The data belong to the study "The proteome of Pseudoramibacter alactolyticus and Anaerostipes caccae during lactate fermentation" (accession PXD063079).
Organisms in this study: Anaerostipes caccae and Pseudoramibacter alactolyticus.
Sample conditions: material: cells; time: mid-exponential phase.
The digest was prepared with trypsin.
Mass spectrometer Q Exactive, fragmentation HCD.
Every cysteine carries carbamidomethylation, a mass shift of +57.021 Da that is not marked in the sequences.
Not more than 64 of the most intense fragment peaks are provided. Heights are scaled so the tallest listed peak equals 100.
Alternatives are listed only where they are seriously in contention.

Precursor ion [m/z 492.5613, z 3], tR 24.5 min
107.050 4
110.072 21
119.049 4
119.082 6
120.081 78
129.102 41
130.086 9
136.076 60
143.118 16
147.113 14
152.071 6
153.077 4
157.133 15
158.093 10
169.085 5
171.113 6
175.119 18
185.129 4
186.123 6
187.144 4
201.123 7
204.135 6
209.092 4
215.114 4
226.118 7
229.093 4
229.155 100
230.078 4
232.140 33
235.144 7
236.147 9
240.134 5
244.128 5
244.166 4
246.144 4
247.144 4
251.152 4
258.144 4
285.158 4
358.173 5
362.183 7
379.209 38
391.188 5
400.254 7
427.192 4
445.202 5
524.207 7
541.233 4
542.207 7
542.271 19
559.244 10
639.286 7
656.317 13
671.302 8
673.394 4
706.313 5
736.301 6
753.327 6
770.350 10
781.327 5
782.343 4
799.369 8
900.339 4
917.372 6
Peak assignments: {"175.119": "y1 +R", "232.140": "y2 +G", "379.209": "y3 +F", "542.271": "y4 +Y", "656.317": "y5 +N", "770.350": "y6 +N", "358.173": "b3 +KND", "445.202": "b4 +S", "559.244": "b5 +N", "706.313": "b6 +F", "158.093": "y1-NH3", "215.114": "y2-NH3", "362.183": "y3-NH3", "639.286": "y5-NH3", "753.327": "y6-NH3", "226.118": "b2-NH3", "427.192": "b4-H2O", "541.233": "b5-H2O", "917.372": "b8-NH3", "229.093": "NN internal", "230.078": "ND internal", "120.081": "imm. F", "136.076": "imm. Y"}
Call: KNDSNFNNYFGR
P(correct): 0.99
Theoretical neutral mass: 1474.6589 Da
Error: +2.1 ppm
Backbone bonds with an ion: 9 of 11
Order taken from the database: K1-D3